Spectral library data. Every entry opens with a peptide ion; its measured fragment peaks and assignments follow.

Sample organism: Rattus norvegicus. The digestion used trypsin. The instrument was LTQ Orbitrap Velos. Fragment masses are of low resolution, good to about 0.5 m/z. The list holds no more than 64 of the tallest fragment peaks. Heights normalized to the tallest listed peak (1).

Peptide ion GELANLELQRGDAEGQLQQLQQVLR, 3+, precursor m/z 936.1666
[
  515.36, Intensität 0.249 <y4>
  643.40, Intensität 0.224 <y5>
  656.10, Intensität 0.263 <y11²⁺>
  748.76, Intensität 0.222 <b14²⁺>
  749.43, Intensität 0.232
  756.38, Intensität 0.525 <y6>
  820.22, Intensität 0.230
  834.17, Intensität 0.215
  842.70, Intensität 0.408
  864.14, Intensität 0.366
  878.54, Intensität 0.182
  884.56, Intensität 0.280 <y7>
  890.00, Intensität 0.191
  896.24, Intensität 0.182
  898.10, Intensität 0.397 <b17²⁺>
  898.77, Intensität 0.304
  902.39, Intensität 0.176
  904.23, Intensität 0.292
  908.93, Intensität 0.168
  911.27, Intensität 0.206
  912.15, Intensität 0.203
  916.44, Intensität 0.330
  918.24, Intensität 0.253
  920.16, Intensität 0.181 <y16²⁺>
  921.66, Intensität 0.186
  923.66, Intensität 0.410
  954.08, Intensität 0.216
  961.86, Intensität 0.232 <b18²⁺>
  962.67, Intensität 0.254
  984.13, Intensität 0.174 <y17²⁺>
  997.52, Intensität 0.182
  1008.64, Intensität 0.219
  1012.00, Intensität 0.180
  1012.65, Intensität 0.370 <y8>
  1018.27, Intensität 0.214
  1026.64, Intensität 0.288
  1035.51, Intensität 0.193
  1037.79, Intensität 0.185
  1040.39, Intensität 0.347 <y18²⁺>
  1041.32, Intensität 0.321
  1048.64, Intensität 0.310
  1049.57, Intensität 0.244
  1082.77, Intensität 0.570 <b20²⁺>
  1105.09, Intensität 0.207 <y19²⁺>
  1113.62, Intensität 0.214
  1120.92, Intensität 0.252
  1124.14, Intensität 0.297
  1126.05, Intensität 0.235
  1133.86, Intensität 0.269
  1137.82, Intensität 0.214
  1139.14, Intensität 0.193
  1146.59, Intensität 0.358 <b21²⁺>
  1154.15, Intensität 0.230
  1159.86, Intensität 0.632
  1160.70, Intensität 1.000
  1161.76, Intensität 0.255
  1202.10, Intensität 0.194
  1210.44, Intensität 0.496 <b22²⁺>
  1218.47, Intensität 0.228
  1256.94, Intensität 0.240
  1260.34, Intensität 0.433 <b23²⁺>
  1307.91, Intensität 0.185
  1316.71, Intensität 0.183 <b24²⁺>
  1317.57, Intensität 0.212
]
Estimated confidence: 0.99